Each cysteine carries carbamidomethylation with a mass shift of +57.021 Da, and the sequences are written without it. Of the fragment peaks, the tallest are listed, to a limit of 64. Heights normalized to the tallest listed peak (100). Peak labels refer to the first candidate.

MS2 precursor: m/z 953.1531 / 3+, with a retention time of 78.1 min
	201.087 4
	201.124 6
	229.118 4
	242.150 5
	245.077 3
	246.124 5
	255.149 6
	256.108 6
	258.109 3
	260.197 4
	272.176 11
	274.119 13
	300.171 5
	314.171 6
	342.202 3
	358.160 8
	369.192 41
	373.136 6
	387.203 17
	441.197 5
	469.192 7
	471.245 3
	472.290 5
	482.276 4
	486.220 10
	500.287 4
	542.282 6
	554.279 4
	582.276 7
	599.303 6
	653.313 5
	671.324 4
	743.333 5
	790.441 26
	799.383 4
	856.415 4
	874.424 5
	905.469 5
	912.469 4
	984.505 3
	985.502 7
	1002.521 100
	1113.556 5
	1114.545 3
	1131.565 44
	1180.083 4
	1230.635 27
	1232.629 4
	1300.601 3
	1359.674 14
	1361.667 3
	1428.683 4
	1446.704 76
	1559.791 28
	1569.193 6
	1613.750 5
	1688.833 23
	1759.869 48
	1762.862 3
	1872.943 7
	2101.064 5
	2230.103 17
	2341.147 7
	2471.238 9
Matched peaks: 260.197 y2 | 790.441 y7 | 905.469 y8 | 1002.521 y9 | 1131.565 y10 | 1230.635 y11 | 1359.674 y12 | 1446.704 y13 | 1559.791 y14 | 1688.833 y15 | 1759.869 y16 | 1872.943 y17 | 2101.064 y19 | 2230.103 y20 | 2471.238 y22 | 201.124 b2 | 387.203 b3 | 500.287 b4 | 985.502 b8 | 984.505 y9-H2O | 1113.556 y10-H2O | 1114.545 y10-NH3 | 1428.683 y13-H2O | 2341.147 y21-NH3 | 369.192 b3-H2O | 482.276 b4-H2O | 472.290 a4 | 201.087 int AE | 229.118 int DL | 242.150 int LQ | 245.077 int ED | 246.124 int SW-CO | 256.108 int SW-H2O | 258.109 int QE | 272.176 int WL-CO | 274.119 int SW | 300.171 int WL | 314.171 int IAE | 342.202 int DLI | 358.160 int EDL | 373.136 int QED | 441.197 int VEPD | 471.245 int EDLI | 486.220 int LQED
Top hit: LSWLQEDLIAEISEVEPDTSRGEIK
Assignment confidence: secure
Mods: none
Elemental formula: C125H201N31O45
Monoisotopic mass: 2856.4393 Da
Error: -0.6 ppm
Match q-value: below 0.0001
Source protein: Uncharacterized protein (C4Q310)
Location: 62-86
Taxon: Schistosoma mansoni
Order not fixed by the main ion series: L1-S2, D7-L8, T19-E23, I24-K25

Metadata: The biological material was derived from Schistosoma mansoni. Recorded for this sample: material: esophageal fragment; time: adult, 45 days after mouse infection. Digest: trypsin.